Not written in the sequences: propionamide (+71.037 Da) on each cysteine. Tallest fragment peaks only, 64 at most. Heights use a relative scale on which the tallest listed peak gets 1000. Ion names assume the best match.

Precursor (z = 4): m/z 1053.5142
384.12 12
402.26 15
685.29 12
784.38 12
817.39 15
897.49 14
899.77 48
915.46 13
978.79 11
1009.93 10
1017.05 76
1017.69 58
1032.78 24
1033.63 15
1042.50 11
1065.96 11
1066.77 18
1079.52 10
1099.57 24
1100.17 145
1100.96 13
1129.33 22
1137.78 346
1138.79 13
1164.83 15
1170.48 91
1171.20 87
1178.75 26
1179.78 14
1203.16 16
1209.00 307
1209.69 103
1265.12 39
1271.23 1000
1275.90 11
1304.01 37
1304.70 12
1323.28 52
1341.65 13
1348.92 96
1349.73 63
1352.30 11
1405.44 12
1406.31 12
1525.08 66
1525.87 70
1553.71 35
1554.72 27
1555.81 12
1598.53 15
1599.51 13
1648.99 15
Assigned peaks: 899.77 [y22^3], 1017.05 [y26^3], 1032.78 [y17^2], 1099.57 [y28^3], 1170.48 [y30^3 or b22-18^2], 1209.00 [y31^3], 1304.01 [y33^3], 1348.92 [y22^2], 1525.08 [y26^2], 1553.71 [y13], 1554.72 [y13 13C]
Putative peptide: TGSGVWDVLTFPAAIPKDYEPLYHPDYVFDQVEQADK (0.90)
PTMs: none
Precursor error: +1.6 ppm
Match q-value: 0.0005
Precursor neutral mass: 4210.028 Da
Residues whose order the peaks leave open: T1-G4, V5-W6, D7-L9, T10-F11, P12-I15, P16-E20, P21-H24, P25-K37

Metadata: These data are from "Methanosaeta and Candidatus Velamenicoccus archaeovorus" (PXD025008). Experimental condition: run type: fraction series; organism: Methanosaeta and Candidatus Velamenicoccus archaeovorus (enrichment culture); material: cells; medium: methanogenic medium with limonene as carbon source; extract: 10 000 S pellet (10kS cells); fraction: gel slice 10. The protein sample was treated with trypsin for digestion. MS/MS on LTQ Orbitrap Velos, fragmentation by CID. Expect fragment mass errors of up to 0.5 m/z.